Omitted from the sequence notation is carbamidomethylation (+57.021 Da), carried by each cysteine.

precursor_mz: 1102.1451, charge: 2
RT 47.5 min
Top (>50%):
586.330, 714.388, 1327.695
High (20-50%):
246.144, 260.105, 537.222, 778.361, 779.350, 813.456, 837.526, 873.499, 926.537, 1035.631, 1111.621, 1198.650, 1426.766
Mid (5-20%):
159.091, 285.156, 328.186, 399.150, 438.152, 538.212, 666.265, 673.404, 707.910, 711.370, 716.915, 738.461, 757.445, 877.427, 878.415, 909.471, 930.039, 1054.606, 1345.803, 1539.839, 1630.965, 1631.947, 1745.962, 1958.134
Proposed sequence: LNGIALRVPTPNVSVVDLVVQ
Certainty: almost certain, 99%
Other possibilities: none in contention
PTMs: none
Formula: C99H171N27O29
Mass error: +0.9 ppm
Intensity explained: 30%
Bonds covered: 10 of 20
Specificity: one end was not made by the enzyme
Order not fixed by the main ion series: L1-G3, I4-R7, P9-T10, P11-V13, V20-Q21
Explained peaks:
246.144: y2
285.156: b3
328.186: y3-NH3
673.404: b13 2+
707.910: b14-H2O 2+
716.915: b14 2+
738.461: b7
757.445: b15-H2O 2+
837.526: b8
873.499: b17 2+
930.039: b18 2+
1035.631: b10
1345.803: b13
1630.965: b16
1958.134: b19

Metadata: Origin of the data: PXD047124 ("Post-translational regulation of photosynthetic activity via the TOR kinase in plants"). Organism: Nicotiana benthamiana. The sample: material: leaf; treatment: AZD-8055 (TOR inhibitor); dose: 10 µM. The proteins were cleaved with trypsin. Instrument: Q Exactive (fragmentation by HCD).